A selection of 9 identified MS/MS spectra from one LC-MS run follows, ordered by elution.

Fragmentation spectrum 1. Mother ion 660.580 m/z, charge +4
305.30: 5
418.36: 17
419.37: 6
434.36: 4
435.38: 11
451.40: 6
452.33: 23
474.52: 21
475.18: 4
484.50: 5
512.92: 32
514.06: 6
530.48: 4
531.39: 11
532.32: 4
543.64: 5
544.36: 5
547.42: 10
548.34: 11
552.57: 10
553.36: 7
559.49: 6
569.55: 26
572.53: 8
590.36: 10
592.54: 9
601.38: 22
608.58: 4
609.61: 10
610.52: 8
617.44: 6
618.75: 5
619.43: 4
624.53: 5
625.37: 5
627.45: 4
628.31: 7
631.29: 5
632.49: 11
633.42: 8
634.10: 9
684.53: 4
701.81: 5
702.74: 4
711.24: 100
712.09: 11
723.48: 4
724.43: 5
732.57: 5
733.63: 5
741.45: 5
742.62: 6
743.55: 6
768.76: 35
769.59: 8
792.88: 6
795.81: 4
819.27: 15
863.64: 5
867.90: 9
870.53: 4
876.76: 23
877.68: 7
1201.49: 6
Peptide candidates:
1. [+304.2054]-M[+15.9949]SDSM[+15.9949]DTDPSVLGASK[+304.2054]TTR (99%)
Molecular formula: C93[13C]14H183N29[15N]2O41S2; Matched intensity: 45%; From protein: Ras-related protein Rab-3B (Rab3b, Q63941); Precursor neutral mass: 2638.291 Da; Stretches of unproven order: S2-S4, P9-V11, L12-R19
Fragment assignments:
b1	452.33
y11(3+)	474.52
y12(3+) or y7(2+)	512.92
y8(2+)	569.55
y15(3+)	634.10
y11(2+)	711.24
b4	741.45
y12(2+)	768.76
y13(2+)	819.27
y14(2+)	876.76
b8-H2O	1201.49

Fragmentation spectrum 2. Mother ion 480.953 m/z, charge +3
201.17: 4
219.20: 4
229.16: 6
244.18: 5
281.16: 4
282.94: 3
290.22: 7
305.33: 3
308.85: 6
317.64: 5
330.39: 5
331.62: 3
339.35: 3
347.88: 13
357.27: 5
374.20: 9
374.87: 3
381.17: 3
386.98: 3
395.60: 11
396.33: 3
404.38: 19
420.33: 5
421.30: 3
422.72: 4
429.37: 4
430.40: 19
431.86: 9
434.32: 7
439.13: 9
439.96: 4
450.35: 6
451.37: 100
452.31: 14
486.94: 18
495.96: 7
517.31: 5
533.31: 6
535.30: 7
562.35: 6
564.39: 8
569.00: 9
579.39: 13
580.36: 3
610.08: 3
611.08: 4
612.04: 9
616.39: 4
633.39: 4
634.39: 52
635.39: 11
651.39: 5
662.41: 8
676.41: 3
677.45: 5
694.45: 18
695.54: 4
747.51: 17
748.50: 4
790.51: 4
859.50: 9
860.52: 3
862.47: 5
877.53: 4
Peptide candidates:
1. [+304.2054]-ETVLDQK[+304.2054] (99%)
Molecular formula: C49[13C]14H109N15[15N]2O20; Matched intensity: 60%; Precursor neutral mass: 1439.837 Da; Stretches of unproven order: E1-T2
Fragment assignments:
y3(2+)	347.88
b4(2+)	374.20
y4(2+)	404.38
b5(2+)	431.86
y1	451.37
y1 isotope	452.31
b6-H2O(2+)	486.94
b2-H2O	517.31
b2	535.30
y2-NH3	562.35
y2	579.39
y2 isotope	580.36
b3-H2O	616.39
b3	634.39
b3 isotope	635.39
y3-H2O	676.41
y3-NH3	677.45
y3	694.45
y3 isotope	695.54
b4	747.51
b4 isotope	748.50
b5	862.47

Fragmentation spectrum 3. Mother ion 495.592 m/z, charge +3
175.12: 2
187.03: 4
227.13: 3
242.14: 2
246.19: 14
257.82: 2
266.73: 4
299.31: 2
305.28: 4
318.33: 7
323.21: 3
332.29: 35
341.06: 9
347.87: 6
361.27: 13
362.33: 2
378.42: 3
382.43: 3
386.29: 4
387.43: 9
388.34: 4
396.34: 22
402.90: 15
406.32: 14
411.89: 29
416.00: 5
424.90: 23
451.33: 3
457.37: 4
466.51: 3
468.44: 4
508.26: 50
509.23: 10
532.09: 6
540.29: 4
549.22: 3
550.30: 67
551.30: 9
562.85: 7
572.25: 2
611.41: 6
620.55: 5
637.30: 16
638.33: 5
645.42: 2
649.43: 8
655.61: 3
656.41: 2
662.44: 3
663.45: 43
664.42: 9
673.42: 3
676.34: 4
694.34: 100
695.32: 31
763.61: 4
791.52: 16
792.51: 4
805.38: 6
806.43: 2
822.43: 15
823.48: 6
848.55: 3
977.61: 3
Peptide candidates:
1. [+304.2054]-TSGLQGEFDAR (99%)
Molecular formula: C56[13C]7H101N18[15N]O22; Matched intensity: 83%; Precursor neutral mass: 1483.754 Da; Stretches of unproven order: S2-G3
Fragment assignments:
y1	175.12
y2	246.19
b4(2+)	332.29
y6(2+)	347.87
y3	361.27
y3 isotope	362.33
b5-H2O(2+)	387.43
b5(2+)	396.34
y7-H2O(2+)	402.90
b1	406.32
y7(2+)	411.89
b6(2+)	424.90
y8(2+)	468.44
y4	508.26
y4 isotope	509.23
y10(2+)	540.29
b3	550.30
b3 isotope	551.30
b8(2+)	562.85
y5	637.30
y5 isotope	638.33
b4-H2O	645.42
b4	663.45
b4 isotope	664.42
y6-H2O	676.34
y6	694.34
y6 isotope	695.32
b5	791.52
b5 isotope	792.51
y7	822.43
y7 isotope	823.48
b6	848.55
b7	977.61

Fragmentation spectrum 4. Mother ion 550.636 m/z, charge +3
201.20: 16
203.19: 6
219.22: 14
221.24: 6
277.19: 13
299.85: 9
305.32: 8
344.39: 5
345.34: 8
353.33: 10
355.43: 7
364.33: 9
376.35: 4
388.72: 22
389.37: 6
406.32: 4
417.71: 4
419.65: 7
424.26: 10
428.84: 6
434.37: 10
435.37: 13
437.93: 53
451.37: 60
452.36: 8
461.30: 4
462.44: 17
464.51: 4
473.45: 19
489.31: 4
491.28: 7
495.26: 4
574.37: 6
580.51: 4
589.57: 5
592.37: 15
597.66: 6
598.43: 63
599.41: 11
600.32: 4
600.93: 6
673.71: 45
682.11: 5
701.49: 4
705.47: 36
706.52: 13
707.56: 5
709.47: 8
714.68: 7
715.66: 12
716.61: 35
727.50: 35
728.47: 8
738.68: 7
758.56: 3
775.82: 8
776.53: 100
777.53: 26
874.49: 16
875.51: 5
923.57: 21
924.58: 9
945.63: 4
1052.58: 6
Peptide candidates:
1. [+304.2054]-ADTLAFEM[+15.9949]K[+304.2054] (99%)
Molecular formula: C59[13C]14H120N16[15N]2O22S; Matched intensity: 68%; Precursor neutral mass: 1648.886 Da; Stretches of unproven order: none
Fragment assignments:
y2(2+)	299.85
b4-H2O(2+)	344.39
b4(2+)	353.33
y3(2+)	364.33
b1	376.35
b5(2+)	388.72
y1-NH3	434.37
y4(2+)	437.93
y1	451.37
y1 isotope	452.36
b6(2+)	462.44
y5(2+)	473.45
b2	491.28
b3-H2O	574.37
b3	592.37
y2	598.43
y2 isotope	599.41
b4	705.47
b4 isotope	706.52
y3-H2O	709.47
y3	727.50
y3 isotope	728.47
b5-H2O	758.56
b5	776.53
b5 isotope	777.53
y4	874.49
y4 isotope	875.51
b6	923.57
b6 isotope	924.58
y5	945.63
b7	1052.58

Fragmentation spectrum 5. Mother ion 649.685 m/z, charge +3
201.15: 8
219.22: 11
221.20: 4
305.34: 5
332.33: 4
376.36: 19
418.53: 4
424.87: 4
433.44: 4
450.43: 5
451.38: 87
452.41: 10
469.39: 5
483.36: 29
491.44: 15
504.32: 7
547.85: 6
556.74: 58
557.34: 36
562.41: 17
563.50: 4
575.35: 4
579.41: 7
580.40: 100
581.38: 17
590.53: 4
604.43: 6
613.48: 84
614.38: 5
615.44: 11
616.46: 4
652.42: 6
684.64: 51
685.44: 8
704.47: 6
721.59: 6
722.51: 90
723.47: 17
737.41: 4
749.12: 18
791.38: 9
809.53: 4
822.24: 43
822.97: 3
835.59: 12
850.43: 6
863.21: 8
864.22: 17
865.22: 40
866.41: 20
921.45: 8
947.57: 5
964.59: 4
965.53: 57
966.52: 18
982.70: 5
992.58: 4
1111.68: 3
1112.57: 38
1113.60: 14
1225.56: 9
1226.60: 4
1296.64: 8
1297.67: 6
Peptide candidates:
1. [+304.2054]-ADC[+57.0215]ASGVFLAAEK[+304.2054] (99%)
Molecular formula: C71[13C]14H139N21[15N]2O26S; Matched intensity: 70%; From protein: AP-1 complex subunit gamma (Ap1g1, A0A8I5Y697); Precursor neutral mass: 1946.033 Da; Stretches of unproven order: C3-S5, G6-V7
Fragment assignments:
b1	376.36
y5(2+)	418.53
b6-H2O(2+)	424.87
y1-H2O	433.44
y1	451.38
y1 isotope	452.41
b2	491.44
b8-H2O(2+)	547.85
b8(2+)	556.74
y2-H2O	562.41
y2-H2O isotope	563.50
y2	580.40
y2 isotope	581.38
b9(2+) or y9(2+)	613.48
b11(2+)	684.64
y4	722.51
y4 isotope	723.47
b12(2+)	749.12
b5-H2O	791.38
b5	809.53
y5	835.59
b7-H2O	947.57
b7	965.53
b7 isotope	966.52
y6	982.70
b8	1112.57
b8 isotope	1113.60
b9	1225.56
b9 isotope	1226.60
b10	1296.64
b10 isotope	1297.67

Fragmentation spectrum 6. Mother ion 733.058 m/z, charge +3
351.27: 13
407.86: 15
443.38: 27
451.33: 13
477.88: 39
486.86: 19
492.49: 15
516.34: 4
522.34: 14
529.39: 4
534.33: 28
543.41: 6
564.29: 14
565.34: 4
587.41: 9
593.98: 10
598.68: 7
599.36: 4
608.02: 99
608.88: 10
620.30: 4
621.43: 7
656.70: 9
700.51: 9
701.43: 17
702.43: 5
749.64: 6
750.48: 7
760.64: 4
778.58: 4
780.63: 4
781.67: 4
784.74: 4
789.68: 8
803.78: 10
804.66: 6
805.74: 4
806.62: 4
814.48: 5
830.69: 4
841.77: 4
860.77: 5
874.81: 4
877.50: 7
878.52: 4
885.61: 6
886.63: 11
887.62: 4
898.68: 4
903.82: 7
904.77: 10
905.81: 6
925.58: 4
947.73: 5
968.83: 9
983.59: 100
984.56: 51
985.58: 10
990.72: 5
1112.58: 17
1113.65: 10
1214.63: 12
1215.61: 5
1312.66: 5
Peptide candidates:
1. [+304.2054]-GSDHLASLEPGELAELVR (99%)
Molecular formula: C88[13C]7H157N26[15N]O32; Matched intensity: 66%; Precursor neutral mass: 2196.152 Da; Stretches of unproven order: G1-D3, G11-E12, E15-R18
Fragment assignments:
b5(2+)	407.86
b6(2+)	443.38
b7-H2O(2+)	477.88
b7(2+)	486.86
y9(2+)	492.49
y4	516.34
b8(2+)	543.41
b3	564.29
b3 isotope	565.34
y5	587.41
b9(2+)	608.02
b10(2+) or y12(2+)	656.70
y6	700.51
b4	701.43
b4 isotope	702.43
b5	814.48
b6	885.61
y8	886.63
y8 isotope	887.62
y9	983.59
y9 isotope	984.56
y10	1112.58
y10 isotope	1113.65
b9	1214.63
b9 isotope	1215.61
y12	1312.66

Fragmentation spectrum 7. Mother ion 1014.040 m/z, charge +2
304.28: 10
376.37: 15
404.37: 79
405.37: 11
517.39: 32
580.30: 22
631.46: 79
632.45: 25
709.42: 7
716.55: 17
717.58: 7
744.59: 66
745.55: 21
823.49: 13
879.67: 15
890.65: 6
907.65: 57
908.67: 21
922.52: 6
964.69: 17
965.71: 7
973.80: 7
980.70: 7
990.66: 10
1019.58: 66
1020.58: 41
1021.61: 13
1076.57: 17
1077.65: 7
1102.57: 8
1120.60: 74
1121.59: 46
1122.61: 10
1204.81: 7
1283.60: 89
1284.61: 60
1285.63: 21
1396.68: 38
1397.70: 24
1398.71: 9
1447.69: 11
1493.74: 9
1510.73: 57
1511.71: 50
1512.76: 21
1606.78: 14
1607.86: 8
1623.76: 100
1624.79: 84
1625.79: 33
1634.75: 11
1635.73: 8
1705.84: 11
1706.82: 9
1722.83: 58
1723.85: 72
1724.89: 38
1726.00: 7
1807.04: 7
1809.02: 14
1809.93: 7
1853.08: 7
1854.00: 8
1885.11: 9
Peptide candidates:
1. [+304.2054]-VLNLYTPVNEFEER (99%)
Molecular formula: C85[13C]7H143N22[15N]O28; Matched intensity: 83%; From protein: Unconventional myosin-Va (Myo5a, Q9QYF3); Precursor neutral mass: 2026.065 Da; Stretches of unproven order: F11-E12
Fragment assignments:
y2	304.28
a1	376.37
b1	404.37
b1 isotope	405.37
b2	517.39
y4	580.30
b3	631.46
b3 isotope	632.45
y5	709.42
a4	716.55
b4	744.59
b4 isotope	745.55
y6	823.49
a5	879.67
b5-NH3	890.65
b5	907.65
b5 isotope	908.67
y7	922.52
a6	980.70
b6-H2O	990.66
y8	1019.58
y8 isotope	1020.58
y9-H2O	1102.57
y9	1120.60
y9 isotope	1121.59
b8	1204.81
y10	1283.60
y10 isotope	1284.61
y11	1396.68
y11 isotope	1397.70
b10	1447.69
y12-NH3	1493.74
y12	1510.73
y12 isotope	1511.71
y13-NH3	1606.78
y13-NH3 isotope	1607.86
y13	1623.76
y13 isotope	1624.79
b12-H2O	1705.84
b12-H2O isotope	1706.82
b12	1723.85
b12 isotope	1724.89
b13	1853.08
b13 isotope	1854.00

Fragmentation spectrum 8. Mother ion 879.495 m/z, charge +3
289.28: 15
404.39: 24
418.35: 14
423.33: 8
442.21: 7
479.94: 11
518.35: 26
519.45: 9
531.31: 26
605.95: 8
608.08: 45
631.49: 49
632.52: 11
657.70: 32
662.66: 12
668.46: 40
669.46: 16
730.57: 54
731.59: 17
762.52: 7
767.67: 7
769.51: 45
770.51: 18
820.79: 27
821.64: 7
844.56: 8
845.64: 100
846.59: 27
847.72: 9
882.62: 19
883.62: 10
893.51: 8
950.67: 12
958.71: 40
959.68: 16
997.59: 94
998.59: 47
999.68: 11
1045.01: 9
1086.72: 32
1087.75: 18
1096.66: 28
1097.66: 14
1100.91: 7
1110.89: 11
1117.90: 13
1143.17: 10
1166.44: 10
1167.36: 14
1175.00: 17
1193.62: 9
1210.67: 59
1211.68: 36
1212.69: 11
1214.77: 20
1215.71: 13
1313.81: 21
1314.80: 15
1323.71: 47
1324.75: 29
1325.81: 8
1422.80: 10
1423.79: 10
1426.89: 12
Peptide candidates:
1. [+304.2054]-VNIVDLQQVINVDLTHIENR (99%)
Molecular formula: C108[13C]7H194N33[15N]O36; Matched intensity: 87%; From protein: E3 UFM1-protein ligase 1 (Ufl1, B2GV24); Precursor neutral mass: 2635.463 Da; Stretches of unproven order: N19-R20
Fragment assignments:
y2	289.28
b1	404.39
y3	418.35
b2	518.35
b2 isotope	519.45
y4	531.31
y10(2+)	605.95
b8(2+)	608.08
b3	631.49
b3 isotope	632.52
b9(2+)	657.70
y11(2+)	662.66
y5	668.46
y5 isotope	669.46
b4	730.57
b4 isotope	731.59
y6	769.51
y6 isotope	770.51
b12(2+)	820.79
b5	845.64
b5 isotope	846.59
y7	882.62
y7 isotope	883.62
b6	958.71
b6 isotope	959.68
y8	997.59
y8 isotope	998.59
b7	1086.72
b7 isotope	1087.75
y9	1096.66
y9 isotope	1097.66
b18(2+)	1175.00
y10-NH3	1193.62
y10	1210.67
y10 isotope	1211.68
b8	1214.77
b8 isotope	1215.71
b9	1313.81
b9 isotope	1314.80
y11	1323.71
y11 isotope	1324.75
y12	1422.80
y12 isotope	1423.79
b10	1426.89

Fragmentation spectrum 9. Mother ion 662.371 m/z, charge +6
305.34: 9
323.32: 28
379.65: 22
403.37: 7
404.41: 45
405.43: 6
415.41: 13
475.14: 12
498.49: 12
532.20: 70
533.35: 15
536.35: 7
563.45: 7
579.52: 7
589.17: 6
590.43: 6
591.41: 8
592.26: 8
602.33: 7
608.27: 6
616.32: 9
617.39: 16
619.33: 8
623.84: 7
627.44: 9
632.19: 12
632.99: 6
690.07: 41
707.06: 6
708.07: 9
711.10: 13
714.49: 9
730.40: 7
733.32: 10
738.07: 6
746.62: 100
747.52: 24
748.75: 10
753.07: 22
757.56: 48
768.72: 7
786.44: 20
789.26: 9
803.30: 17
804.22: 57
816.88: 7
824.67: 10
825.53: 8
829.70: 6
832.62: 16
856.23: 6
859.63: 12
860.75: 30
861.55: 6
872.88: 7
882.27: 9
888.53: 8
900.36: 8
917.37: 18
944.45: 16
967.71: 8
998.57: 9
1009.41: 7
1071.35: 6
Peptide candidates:
1. [+304.2054]-VQLLADPTGAFGK[+304.2054]ETDLLLDDSLVSLFGNRR (99%)
Molecular formula: C163[13C]14H290N46[15N]2O54; Matched intensity: 41%; From protein: Peroxiredoxin-5, mitochondrial (Prdx5, Q9R063); Precursor neutral mass: 3968.182 Da; Stretches of unproven order: L4-D6, P7-G12, K13-E14, D20-R31
Fragment assignments:
b3(2+)	323.32
b1	404.41
b1 isotope	405.43
b2	532.20
b2 isotope	533.35
a3	617.39
y5-NH3 or y11(2+)	632.19
y12(2+)	690.07
y13(2+)	746.62
y19(3+)	832.62
y15(2+)	859.63
y16(2+)	917.37
b6	944.45
y17(2+)	967.71

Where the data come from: The sample was sourced from Rattus rattus. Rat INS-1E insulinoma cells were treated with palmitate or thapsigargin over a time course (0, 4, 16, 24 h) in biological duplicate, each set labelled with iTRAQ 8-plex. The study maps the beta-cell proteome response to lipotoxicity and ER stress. Sample conditions: material: INS-1E insulinoma cells; strain: INS-1E. The digesting enzyme was trypsin. The spectra come from LTQ Orbitrap Velos, and fragmentation was by CID. Expect fragment mass errors of up to 0.5 m/z.